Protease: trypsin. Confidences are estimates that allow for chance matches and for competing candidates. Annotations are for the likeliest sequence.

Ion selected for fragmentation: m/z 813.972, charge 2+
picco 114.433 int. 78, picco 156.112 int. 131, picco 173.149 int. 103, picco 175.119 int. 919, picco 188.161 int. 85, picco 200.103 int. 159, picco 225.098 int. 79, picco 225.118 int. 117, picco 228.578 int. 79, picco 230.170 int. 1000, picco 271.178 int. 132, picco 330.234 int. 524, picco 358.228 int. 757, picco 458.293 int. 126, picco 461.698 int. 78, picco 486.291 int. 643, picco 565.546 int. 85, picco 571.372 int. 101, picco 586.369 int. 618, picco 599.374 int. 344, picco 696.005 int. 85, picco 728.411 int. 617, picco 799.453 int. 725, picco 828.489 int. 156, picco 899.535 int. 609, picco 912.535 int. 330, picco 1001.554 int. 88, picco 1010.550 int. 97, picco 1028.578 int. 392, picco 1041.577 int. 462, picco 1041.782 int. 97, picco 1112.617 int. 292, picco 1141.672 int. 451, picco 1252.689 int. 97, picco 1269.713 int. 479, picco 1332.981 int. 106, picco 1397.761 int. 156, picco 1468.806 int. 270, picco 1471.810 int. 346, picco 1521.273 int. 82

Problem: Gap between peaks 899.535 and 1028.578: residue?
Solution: Subtraction gives 129.043, which matches the residue mass of glutamate (E) (129.043).

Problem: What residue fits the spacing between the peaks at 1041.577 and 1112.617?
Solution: The difference is 71.040, which corresponds to alanine (A), residue mass 71.037.

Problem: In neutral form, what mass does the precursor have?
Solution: Result 1625.929 Da; calc: (m/z − 1.00728) × 2.

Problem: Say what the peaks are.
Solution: y1 175.12; y5 586.37; y7 828.49; y8 899.54; y9 1028.58; y10 1141.67; y11 1269.71; b1 358.23; b2 486.29; b3 599.37; b4 728.41; b5 799.45; b6 912.54; b7 1041.58; b8 1112.62; y2-NH3 271.18; y9-H2O 1010.55; y11-NH3 1252.69; a1 330.23; a2 458.29; a3 571.37; int(AQ) 200.10; tag ion 230.17

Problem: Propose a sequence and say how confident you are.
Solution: (+229.16)-QQLEALEAQVLR (prob. 99%)

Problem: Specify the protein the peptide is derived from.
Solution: Mitogen-activated protein kinase kinase kinase 11 (MAP3K11, Q16584), residues 374 to 385.

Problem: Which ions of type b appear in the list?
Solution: b1, b2, b3, b4, b5, b6, b7 and b8.

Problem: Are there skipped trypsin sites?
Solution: It has none.

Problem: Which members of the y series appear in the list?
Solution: y1, y5, y7, y8, y9, y10 and y11.